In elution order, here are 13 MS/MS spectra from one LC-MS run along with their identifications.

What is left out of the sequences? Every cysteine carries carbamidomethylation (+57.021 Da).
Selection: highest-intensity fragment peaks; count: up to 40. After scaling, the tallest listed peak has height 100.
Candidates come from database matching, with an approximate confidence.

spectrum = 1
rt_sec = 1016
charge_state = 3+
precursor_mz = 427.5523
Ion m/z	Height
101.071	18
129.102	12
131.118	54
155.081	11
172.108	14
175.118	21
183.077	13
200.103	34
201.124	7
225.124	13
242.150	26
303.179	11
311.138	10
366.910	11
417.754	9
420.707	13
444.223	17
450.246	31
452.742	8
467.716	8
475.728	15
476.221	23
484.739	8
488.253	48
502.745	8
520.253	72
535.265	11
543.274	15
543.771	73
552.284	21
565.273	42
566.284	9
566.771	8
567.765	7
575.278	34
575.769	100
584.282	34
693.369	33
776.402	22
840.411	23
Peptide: LQAQM[+15.9949]KDFQR (firm, 99%)
PTMs: oxidation on M5; Precursor error: +0.6 ppm; Species: Homo sapiens; Observed mass: 1279.635 Da; Order taken from the database: none
Matched peaks:
575.769: y9-NH3^2
520.253: y8^2
488.253: y8-CH4SO^2
565.273: y4
200.103: int. QA
584.282: y9^2
575.278: y9-H2O^2
693.369: y5
450.246: y3
242.150: b2
476.221: y7-NH3^2
840.411: y6
776.402: y6-CH4SO
175.118: y1
552.284: y9-CH4SO^2
101.071: Q immonium
475.728: y7-H2O^2
172.108: int. QA-CO
420.707: y6^2
225.124: b2-NH3
303.179: y2
484.739: y7^2

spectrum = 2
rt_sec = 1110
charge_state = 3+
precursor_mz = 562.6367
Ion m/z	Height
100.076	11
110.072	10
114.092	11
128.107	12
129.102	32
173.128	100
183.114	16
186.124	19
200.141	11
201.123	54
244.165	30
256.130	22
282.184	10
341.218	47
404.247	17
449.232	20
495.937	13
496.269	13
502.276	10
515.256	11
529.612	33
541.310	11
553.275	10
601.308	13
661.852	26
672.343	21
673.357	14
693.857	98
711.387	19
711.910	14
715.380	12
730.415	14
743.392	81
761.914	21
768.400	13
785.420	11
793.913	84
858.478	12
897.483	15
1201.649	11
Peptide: VTVGKDDIQKM[+15.9949]NPPK (good, 90%)
PTMs: oxidation on M11; Precursor error: +3.8 ppm; Species: Homo sapiens; Observed mass: 1684.888 Da; Order taken from the database: G4-N12, P14-K15
Matched peaks:
173.128: a2
693.857: y12^2
793.913: y14^2
743.392: y13^2
201.123: b2
341.218: y3
529.612: y14^3
129.102: y1-H2O
244.165: y2
761.914: y14-CH4SO^2
186.124: int. GK
711.387: y13-CH4SO^2
183.114: b2-H2O
282.184: b3-H2O

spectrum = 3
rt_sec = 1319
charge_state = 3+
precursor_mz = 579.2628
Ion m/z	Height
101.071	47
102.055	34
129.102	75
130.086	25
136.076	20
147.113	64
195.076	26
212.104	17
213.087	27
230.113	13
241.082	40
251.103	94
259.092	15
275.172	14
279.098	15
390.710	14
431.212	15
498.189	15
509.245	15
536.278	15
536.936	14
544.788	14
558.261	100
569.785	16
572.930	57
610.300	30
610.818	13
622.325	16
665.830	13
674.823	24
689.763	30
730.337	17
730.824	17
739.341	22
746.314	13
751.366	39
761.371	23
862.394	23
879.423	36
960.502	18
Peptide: Q[+0.9840]EEEMQAKEDELQK (good, 90%); else QEEEMQAKEDELQK isolated at M+1 (speculative, 5%)
PTMs: deamidation on Q1; Precursor error: +2.7 ppm; Species: Homo sapiens; Observed mass: 1734.767 Da; Order taken from the database: Q1-E2, A7-K8, E9-L12
Matched peaks for the leading candidate:
129.102: y1-H2O
147.113: y1
101.071: Q immonium
241.082: b2-H2O
102.055: a1
610.300: y10^2
130.086: y1-NH3
674.823: y11^2
761.371: y6
739.341: y12^2
960.502: y8
730.337: y12-H2O^2
730.824: y12-NH3^2
536.278: y9-NH3^2
259.092: b2
544.788: y9^2
275.172: y2
665.830: y11-H2O^2

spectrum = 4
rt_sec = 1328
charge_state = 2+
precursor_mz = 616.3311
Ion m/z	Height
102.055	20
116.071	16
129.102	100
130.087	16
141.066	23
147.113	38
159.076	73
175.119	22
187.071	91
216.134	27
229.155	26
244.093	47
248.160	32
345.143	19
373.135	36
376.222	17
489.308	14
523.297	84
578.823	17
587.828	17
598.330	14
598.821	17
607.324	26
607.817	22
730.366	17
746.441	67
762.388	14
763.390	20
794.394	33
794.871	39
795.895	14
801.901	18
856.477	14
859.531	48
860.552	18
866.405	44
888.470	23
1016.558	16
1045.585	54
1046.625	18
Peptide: GEGEIEKLQTK (firm, 99%)
PTMs: none; Precursor error: +1.7 ppm; Species: Homo sapiens; Observed mass: 1230.648 Da; Order taken from the database: E6-K7
Matched peaks:
129.102: y1-H2O
187.071: b2
523.297: y9^2
159.076: a2
746.441: y6
1045.585: y9
859.531: y7
244.093: b3
147.113: y1
373.135: b4
248.160: y2
607.324: p-H2O^2
607.817: p-NH3^2
102.055: E immonium
345.143: a4
376.222: y3
578.823: y10-H2O^2
587.828: y10^2
130.087: y1-NH3
489.308: y4

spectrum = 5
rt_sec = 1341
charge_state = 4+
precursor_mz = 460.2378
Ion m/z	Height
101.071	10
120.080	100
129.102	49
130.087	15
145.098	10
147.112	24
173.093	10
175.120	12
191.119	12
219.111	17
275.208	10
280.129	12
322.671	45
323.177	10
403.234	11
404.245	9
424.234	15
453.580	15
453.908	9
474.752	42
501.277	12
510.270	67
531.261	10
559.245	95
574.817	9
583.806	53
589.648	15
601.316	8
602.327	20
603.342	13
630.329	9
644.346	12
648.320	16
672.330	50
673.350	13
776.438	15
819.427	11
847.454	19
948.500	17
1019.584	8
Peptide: ASRDEIFATAKEN[+0.9840]EKK (firm, 99%)
PTMs: deamidation on N13; Precursor error: +0.2 ppm; Species: Homo sapiens; Observed mass: 1836.922 Da; Order taken from the database: A1-E5, A10-K11, E12-N13
Matched peaks:
120.080: F immonium
559.245: b5
510.270: y9^2
583.806: y10^2
672.330: b6
129.102: y1-H2O
474.752: y8^2
147.112: y1
847.454: y7
948.500: y8
219.111: int. FA
648.320: y5
424.234: y7^2
130.087: y1-NH3
280.129: b5^2
191.119: int. FA-CO
275.208: y2
145.098: int. AT-CO
173.093: int. AT
404.245: y3

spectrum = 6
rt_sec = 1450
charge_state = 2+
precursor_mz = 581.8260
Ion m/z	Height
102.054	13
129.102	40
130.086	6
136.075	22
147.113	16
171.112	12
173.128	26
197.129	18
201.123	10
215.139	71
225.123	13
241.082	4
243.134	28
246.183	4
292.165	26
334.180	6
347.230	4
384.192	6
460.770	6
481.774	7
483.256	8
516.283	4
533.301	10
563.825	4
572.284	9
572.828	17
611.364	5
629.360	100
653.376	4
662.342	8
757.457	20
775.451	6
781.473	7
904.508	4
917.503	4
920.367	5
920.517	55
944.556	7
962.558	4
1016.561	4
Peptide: [+42.0106]-SIYKPGQTVK (firm, 99%)
PTMs: acetylation on the N-terminus; Precursor error: -1.7 ppm; Species: Homo sapiens; Observed mass: 1161.637 Da; Order taken from the database: S1-I2, P5-Q7
Matched peaks:
629.360: y6
215.139: a2
920.517: y8
129.102: y1-H2O
243.134: b2
173.128: int. TV-CO
292.165: int. YK
136.075: Y immonium
757.457: y7
572.828: p-H2O^2
147.113: y1
102.054: a1
225.123: b2-H2O
201.123: int. TV
483.256: int. PGQTV
130.086: y1-NH3
460.770: y8^2
347.230: y3
246.183: y2
516.283: b4-H2O

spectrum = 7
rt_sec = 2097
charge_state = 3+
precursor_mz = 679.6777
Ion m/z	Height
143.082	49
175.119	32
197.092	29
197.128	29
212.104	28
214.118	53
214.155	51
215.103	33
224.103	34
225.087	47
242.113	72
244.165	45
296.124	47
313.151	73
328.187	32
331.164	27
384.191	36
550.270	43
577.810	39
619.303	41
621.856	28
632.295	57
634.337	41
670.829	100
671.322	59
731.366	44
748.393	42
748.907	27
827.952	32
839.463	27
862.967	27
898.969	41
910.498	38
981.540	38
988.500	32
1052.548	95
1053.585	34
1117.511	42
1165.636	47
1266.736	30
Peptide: [+42.0106]-QAAASATQTIAAAQHAASTPK (good, 90%)
PTMs: acetylation on the N-terminus; Precursor error: -8.5 ppm; Species: Homo sapiens; Observed mass: 2036.011 Da; Order taken from the database: Q1-A2, S5-A6, T7-T9, A11-T19, P20-K21
Matched peaks:
1052.548: y11
313.151: b3
242.113: b2
214.118: a2
143.082: a1
296.124: b3-NH3
1165.636: y12
225.087: b2-NH3
244.165: y2
748.393: y15^2
384.191: b4
224.103: b2-H2O
328.187: y3-NH3
331.164: int. TQT

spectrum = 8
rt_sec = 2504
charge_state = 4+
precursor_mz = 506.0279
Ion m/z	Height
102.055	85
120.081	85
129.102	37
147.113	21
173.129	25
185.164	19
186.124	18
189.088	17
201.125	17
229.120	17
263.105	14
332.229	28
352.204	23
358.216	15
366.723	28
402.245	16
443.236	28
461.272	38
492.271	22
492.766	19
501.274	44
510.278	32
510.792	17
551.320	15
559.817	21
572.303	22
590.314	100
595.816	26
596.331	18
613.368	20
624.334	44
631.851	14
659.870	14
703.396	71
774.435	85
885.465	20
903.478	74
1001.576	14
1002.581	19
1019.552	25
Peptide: KKLQDFASTVEALEEGKK (firm, 99%)
PTMs: none; Precursor error: -0.8 ppm; Species: Homo sapiens; Observed mass: 2020.082 Da; Order taken from the database: L3-D5, F6-A7, S8-T9, G16-K17
Matched peaks:
590.314: y5
102.055: E immonium
120.081: F immonium
774.435: y7
903.478: y8
703.396: y6
501.274: b9-H2O^2
624.334: b11^2
461.272: y4
129.102: b2^2
510.278: b9^2
443.236: y8-H2O^2
332.229: y3
595.816: y11^2
173.129: int. TV-CO
1019.552: b9
352.204: y6^2
572.303: y5-H2O
147.113: y1
559.817: b10^2
613.368: b5
885.465: y8-H2O
492.766: y9-H2O^2
186.124: int. GK
229.120: int. VE
189.088: int. ST
201.125: int. TV
263.105: int. DF

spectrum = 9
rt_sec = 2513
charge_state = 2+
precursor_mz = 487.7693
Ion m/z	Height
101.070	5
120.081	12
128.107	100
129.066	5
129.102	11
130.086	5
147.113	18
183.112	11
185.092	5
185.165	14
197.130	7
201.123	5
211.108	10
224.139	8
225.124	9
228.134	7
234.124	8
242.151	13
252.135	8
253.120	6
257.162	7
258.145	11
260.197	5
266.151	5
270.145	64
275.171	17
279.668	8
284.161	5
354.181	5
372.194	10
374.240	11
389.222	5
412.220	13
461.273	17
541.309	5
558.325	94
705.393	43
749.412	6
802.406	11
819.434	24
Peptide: [+42.0106]-LNFPSVQK (firm, 99%)
PTMs: acetylation on the N-terminus; Precursor error: +0.8 ppm; Species: Homo sapiens; Observed mass: 973.524 Da; Order taken from the database: none
Matched peaks:
128.107: a1
558.325: y5
270.145: b2
705.393: y6
819.434: y7
147.113: y1
461.273: y4
275.171: y2
412.220: int. PSVQ
242.151: a2
120.081: F immonium
374.240: y3
129.102: y1-H2O
802.406: y7-NH3
258.145: y2-NH3
252.135: b2-H2O
279.668: y5^2
228.134: int. VQ
257.162: y2-H2O
253.120: b2-NH3
389.222: a3
266.151: int. PSV-H2O
284.161: int. PSV
130.086: y1-NH3
185.092: int. PS
101.070: Q immonium

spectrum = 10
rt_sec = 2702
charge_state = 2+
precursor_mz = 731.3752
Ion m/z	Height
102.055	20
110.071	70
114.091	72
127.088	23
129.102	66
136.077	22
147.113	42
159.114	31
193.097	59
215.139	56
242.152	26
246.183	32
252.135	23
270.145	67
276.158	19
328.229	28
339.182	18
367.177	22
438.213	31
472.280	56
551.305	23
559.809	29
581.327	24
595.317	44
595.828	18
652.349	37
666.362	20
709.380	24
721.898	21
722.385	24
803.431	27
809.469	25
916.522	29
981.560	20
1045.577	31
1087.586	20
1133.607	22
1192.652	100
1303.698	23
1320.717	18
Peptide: [+42.0106]-VQFELHYQEVK (good, 90%)
PTMs: acetylation on the N-terminus; Precursor error: +4.0 ppm; Species: Homo sapiens; Observed mass: 1460.736 Da; Order taken from the database: V1-Q2, F3-E9
Matched peaks:
114.091: a1
110.071: H immonium
270.145: b2
129.102: y1-H2O
147.113: y1
246.183: y2
242.152: a2
252.135: b2-H2O
136.077: Y immonium
102.055: E immonium

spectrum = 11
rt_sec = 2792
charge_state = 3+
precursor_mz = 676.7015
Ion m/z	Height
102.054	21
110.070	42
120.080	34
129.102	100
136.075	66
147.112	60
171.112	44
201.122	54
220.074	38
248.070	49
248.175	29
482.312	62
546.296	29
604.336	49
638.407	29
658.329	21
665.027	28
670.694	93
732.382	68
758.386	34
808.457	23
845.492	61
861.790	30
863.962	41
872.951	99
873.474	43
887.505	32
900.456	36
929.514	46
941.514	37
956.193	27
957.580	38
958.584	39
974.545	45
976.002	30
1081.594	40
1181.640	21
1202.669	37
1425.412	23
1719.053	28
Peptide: [+42.0106]-KLEGDLKDLELQADSAIK (good, 90%)
PTMs: acetylation on the N-terminus; Precursor error: +2.0 ppm; Species: Homo sapiens; Observed mass: 2027.083 Da; Order taken from the database: E3-L11, A13-I17
Matched peaks:
129.102: y1-H2O
872.951: y16^2
670.694: p-H2O^3
732.382: y7
147.112: y1
201.122: y4-NH3^2
604.336: y6
171.112: b1
863.962: y16-H2O^2
808.457: b7-H2O
102.054: E immonium

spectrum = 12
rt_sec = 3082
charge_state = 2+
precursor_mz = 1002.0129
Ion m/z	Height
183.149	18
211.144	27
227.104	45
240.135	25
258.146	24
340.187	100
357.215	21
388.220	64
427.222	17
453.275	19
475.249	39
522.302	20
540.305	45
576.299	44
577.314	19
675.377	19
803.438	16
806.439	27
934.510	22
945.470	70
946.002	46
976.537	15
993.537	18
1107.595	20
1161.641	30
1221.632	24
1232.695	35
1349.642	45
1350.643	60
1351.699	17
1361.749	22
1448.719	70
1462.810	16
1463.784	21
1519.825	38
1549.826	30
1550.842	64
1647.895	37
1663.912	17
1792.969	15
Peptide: IPEISIQDMTAQVTSPSGK isolated at M+1 (good, 90%)
PTMs: none; Species: Homo sapiens; Observed mass: 2002.011 Da (M+1 peak); Order taken from the database: I1-P2, Q7-A11, P16-K19
Matched peaks:
340.187: b3
388.220: y4
1350.643: y13 iso1
1349.642: y13
540.305: b5
576.299: y6
475.249: y5
211.144: b2
522.302: b5-H2O
453.275: b4
675.377: y7
183.149: a2
427.222: int. PEIS
803.438: y8

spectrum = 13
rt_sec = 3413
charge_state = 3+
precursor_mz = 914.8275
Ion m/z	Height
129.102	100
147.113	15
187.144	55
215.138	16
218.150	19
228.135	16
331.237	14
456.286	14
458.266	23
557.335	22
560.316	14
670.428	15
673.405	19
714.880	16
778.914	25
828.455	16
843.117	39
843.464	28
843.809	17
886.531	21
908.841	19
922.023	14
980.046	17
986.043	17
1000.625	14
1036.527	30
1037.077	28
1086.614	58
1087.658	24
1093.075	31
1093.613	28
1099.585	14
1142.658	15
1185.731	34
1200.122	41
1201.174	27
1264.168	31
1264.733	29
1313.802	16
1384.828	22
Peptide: TLKDVLNDSENKAQVSLNVLNDLAK isolated at M+1 (good, 90%)
PTMs: none; Species: Homo sapiens; Observed mass: 2741.461 Da (M+1 peak); Order taken from the database: T1-L2, N7-A13, S16-D22
Matched peaks:
129.102: y1-H2O
1086.614: y10
187.144: a2
1200.122: y22^2
843.117: y23^3
1264.168: y23^2
1093.075: y20^2
1036.527: y19^2
778.914: b14^2
458.266: b4
557.335: b5
218.150: y2
215.138: b2
714.880: b13^2
147.113: y1
331.237: y3

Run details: Species sampled: Homo sapiens. The peptides come from proteins digested with trypsin. Fragmentation technique: HCD.